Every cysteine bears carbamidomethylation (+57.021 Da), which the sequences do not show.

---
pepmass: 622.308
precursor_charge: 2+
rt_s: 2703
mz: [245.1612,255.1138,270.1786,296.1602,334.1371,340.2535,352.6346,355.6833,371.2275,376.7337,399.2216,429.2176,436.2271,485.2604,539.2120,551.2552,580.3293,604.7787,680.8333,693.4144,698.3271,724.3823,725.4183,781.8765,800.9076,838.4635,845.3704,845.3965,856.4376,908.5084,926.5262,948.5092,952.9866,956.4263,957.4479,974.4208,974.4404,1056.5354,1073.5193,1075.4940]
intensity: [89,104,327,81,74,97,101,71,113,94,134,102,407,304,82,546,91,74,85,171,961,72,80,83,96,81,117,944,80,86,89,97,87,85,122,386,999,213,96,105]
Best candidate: GLVEFFDNFR
Chance of being right: 99%
Formula: C59H82N14O16
Monoisotopic mass: 1242.6033 Da
Intensity explained: 58%
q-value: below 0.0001
Protein match: Zinc metalloprotease (CCNA_01955, A0A0H3C7U4)
Position in protein: 197-206
Observed mass: 1242.601 Da
Order not fixed by the main ion series: G1-L2, N8-R10
Ion assignments: {"270.1786": "b3", "371.2275": "a4", "399.2216": "b4", "436.2271": "y3", "539.2120": "EFFD internal", "551.2552": "y4", "698.3271": "y5", "845.3965": "y6", "956.4263": "y7-H2O", "974.4404": "y7", "1073.5193": "y8"}

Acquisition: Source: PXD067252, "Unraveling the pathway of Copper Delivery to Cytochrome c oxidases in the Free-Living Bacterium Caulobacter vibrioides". The sample analysed here came from Caulobacter vibrioides NA1000. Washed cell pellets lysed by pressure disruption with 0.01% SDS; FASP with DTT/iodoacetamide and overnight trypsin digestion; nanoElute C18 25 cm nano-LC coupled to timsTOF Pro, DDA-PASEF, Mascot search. Sample details: strain: NA1000; material: whole cells. Digestion of the proteins employed trypsin. Instrument for these spectra: timsTOF Pro.